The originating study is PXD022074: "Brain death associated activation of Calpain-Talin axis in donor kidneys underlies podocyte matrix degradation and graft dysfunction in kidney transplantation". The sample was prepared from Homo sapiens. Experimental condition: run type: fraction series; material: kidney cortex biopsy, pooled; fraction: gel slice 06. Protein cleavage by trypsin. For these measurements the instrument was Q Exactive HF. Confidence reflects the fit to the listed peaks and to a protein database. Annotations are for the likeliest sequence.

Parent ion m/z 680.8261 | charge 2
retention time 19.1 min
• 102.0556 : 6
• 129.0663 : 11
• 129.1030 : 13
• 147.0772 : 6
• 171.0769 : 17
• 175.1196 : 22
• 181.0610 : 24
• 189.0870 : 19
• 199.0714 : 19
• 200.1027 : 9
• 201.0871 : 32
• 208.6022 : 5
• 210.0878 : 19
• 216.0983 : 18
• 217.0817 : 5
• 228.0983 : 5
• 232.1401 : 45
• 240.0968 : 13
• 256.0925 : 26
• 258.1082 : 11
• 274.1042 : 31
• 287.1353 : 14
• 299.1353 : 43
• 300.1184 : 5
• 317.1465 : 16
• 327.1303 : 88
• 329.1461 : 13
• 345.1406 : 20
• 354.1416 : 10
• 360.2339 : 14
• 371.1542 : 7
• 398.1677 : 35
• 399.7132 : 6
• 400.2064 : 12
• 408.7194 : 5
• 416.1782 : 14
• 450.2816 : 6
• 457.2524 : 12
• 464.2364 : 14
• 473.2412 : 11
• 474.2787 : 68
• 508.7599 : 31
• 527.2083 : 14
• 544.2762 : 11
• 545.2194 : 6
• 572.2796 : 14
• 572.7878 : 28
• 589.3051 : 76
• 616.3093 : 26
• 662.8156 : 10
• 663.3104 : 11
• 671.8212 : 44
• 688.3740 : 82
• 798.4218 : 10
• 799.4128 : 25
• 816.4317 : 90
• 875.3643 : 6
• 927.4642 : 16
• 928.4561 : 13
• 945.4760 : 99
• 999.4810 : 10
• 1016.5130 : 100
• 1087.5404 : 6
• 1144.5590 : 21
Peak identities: 102.06 = a1; 129.07 = int(GA); 175.12 = y1; 189.09 = a2; 199.07 = b2-H2O; 200.10 = int(GAA); 201.09 = int(AE); 216.10 = int(SGA); 217.08 = b2; 232.14 = y2; 240.10 = int(EQ-H2O); 256.09 = b3-H2O; 258.11 = int(EQ); 274.10 = b3; 287.14 = int(SGAA); 317.15 = a4; 327.13 = b4-H2O; 329.15 = int(AEQ); 345.14 = b4; 360.23 = y3; 398.17 = b5-H2O; 399.71 = y7-H2O 2+; 400.21 = y7-NH3 2+; 408.72 = y7 2+; 416.18 = b5; 457.25 = y4-NH3; 464.24 = y8-H2O 2+; 473.24 = y8 2+; 474.28 = y4; 508.76 = y9 2+; 527.21 = b6-H2O; 544.28 = y10 2+; 545.22 = b6; 572.28 = y5-NH3; 572.79 = y11 2+; 589.31 = y5; 616.31 = y12 2+; 671.82 = p-H2O 2+; 688.37 = y6; 798.42 = y7-H2O; 799.41 = y7-NH3; 816.43 = y7; 927.46 = y8-H2O; 928.46 = y8-NH3; 945.48 = y8; 999.48 = y9-NH3; 1016.51 = y9; 1087.54 = y10
Best match: ESGAAEQVDNKGR (confidence 0.99)
Chemical formula: C53H89N19O23
Calculated monoisotopic mass: 1359.6379 Da
Bonds covered: 12 of 12
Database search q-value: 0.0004
Neutral mass: 1359.638 Da
Stretches of unproven order: none